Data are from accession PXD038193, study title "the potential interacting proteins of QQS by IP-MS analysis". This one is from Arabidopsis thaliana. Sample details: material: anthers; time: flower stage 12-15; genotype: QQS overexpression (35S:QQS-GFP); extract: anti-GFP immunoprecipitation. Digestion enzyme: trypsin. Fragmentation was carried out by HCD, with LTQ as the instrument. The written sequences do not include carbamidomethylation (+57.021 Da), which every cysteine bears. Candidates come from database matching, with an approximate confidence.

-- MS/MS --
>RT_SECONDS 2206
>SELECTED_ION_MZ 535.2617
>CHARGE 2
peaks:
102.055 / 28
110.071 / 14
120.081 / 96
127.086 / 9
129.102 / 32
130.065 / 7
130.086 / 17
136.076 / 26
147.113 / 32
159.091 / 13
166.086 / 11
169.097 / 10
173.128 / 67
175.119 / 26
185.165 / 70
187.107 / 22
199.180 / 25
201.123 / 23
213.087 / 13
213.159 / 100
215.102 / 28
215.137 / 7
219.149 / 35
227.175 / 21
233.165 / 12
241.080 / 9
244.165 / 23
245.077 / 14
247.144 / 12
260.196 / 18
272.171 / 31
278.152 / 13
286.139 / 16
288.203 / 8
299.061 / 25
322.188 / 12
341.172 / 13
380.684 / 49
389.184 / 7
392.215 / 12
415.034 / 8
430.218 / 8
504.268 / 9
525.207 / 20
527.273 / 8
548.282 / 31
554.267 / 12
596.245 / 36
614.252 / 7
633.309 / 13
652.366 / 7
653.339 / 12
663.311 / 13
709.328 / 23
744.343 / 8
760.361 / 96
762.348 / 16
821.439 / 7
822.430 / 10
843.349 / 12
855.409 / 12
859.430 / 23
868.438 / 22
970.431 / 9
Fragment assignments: 147.11: y1 +K | 278.15: y2 +M | 554.27: y4 +FE | 653.34: y5 +V | 855.41: y7 +AM | 970.43: y8 +D | 215.10: b2 +VD | 286.14: b3 +A | 663.31: b6 +MVF | 129.10: y1-H2O | 130.09: y1-NH3 | 389.18: y3-H2O | 187.11: a2 | 102.06: imm E | 120.08: imm F
Ranked matches:
1. VDAMVFEMK	0.90
Chemical formula: C47H76N10O14S2
Monoisotopic mass: 1068.4984 Da
Mass error: +9.8 ppm
Bonds covered: 8 of 8
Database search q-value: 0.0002
Residues the ladder does not order: none